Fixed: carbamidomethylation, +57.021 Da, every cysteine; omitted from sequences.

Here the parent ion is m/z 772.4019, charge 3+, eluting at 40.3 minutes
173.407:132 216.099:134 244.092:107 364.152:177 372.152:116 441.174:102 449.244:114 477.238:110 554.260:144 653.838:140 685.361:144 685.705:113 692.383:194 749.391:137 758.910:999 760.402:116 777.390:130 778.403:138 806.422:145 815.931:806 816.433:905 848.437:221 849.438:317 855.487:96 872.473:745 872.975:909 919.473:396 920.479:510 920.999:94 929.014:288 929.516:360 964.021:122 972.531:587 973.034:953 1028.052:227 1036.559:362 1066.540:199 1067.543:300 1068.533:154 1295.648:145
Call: NEQSLLNPIGINCIRP(ox)FGTR, probability 0.30
Observed mass: 2314.184 Da
Assignments: 758.910 [y(13)++]; 973.034 [y(17)++ isotope]; 872.975 [y(15)++ isotope]; 816.433 [y(14)++ isotope]; 815.931 [y(14)++]; 872.473 [y(15)++]; 972.531 [y(17)++]; 1036.559 [y(18)++]; 929.516 [y(16)++ isotope]; 929.014 [y(16)++]; 1028.052 [y(18)-NH3++]; 554.260 [b(5)-H2O]; 685.361 [b(6)]; 653.838 [y(11)++]; 216.099 [a(2)]; 964.021 [y(17)-NH3++]; 372.152 [b(3)]; 244.092 [b(2)]; 441.174 [b(4)-H2O]

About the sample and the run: Sample: Ferrimicrobium acidiphilum DSM 19497. Sample conditions: strain: DSM 19497; material: cells. The peptides result from digestion with trypsin. MS2 spectra: HCD, acquired on Orbitrap Fusion.